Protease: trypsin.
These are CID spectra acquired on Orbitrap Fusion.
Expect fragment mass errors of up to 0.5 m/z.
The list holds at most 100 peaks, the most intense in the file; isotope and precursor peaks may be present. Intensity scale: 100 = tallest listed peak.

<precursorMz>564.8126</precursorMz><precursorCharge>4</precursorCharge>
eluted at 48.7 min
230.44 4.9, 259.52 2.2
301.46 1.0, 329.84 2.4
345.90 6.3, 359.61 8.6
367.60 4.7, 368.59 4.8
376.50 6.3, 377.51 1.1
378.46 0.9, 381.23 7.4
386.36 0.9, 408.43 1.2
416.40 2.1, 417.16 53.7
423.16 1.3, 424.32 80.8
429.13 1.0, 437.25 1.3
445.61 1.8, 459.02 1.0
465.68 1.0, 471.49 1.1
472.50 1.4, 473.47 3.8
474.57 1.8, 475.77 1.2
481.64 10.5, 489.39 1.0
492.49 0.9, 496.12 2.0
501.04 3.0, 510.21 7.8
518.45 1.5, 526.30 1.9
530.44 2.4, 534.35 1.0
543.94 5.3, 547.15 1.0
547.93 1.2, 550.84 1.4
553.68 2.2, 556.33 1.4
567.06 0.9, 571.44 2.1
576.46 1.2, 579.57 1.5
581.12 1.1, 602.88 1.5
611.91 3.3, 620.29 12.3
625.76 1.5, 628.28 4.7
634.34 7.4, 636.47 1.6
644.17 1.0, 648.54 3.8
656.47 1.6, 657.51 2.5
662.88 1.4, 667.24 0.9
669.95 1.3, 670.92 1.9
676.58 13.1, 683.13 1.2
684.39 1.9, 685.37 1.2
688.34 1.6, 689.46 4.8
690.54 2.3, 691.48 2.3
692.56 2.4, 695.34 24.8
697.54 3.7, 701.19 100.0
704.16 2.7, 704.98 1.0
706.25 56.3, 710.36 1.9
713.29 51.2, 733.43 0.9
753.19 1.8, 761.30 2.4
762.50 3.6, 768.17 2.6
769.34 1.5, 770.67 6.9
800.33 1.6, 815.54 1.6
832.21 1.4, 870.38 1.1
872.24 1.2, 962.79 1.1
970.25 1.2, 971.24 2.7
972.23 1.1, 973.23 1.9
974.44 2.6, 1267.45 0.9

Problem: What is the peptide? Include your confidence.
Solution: (tmt)-MRAEDGENYDIK(tmt)K(tmt)
Chance of being right: 99%

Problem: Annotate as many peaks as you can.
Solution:
- 359.61: b4^2+
- 417.16: b5^2+
- 481.64: y4^2+
- 620.29: y6^2+
- 648.54: b9^2+
- 706.25: b10^2+
- 713.29: y8^2+
- 762.50: b11^2+
- 770.67: y9^2+

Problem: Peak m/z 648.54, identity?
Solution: You are looking at b9^2+ at m/z 648.54, which corresponds to the first 9 residues (MRAEDGENY), charge 2+.

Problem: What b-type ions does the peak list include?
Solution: b4, b5, b9, b10 and b11.

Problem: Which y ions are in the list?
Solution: y4, y6, y8 and y9.

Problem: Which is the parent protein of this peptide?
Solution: Tubulin-specific chaperone A (TBCA, O75347), residues 40 to 52.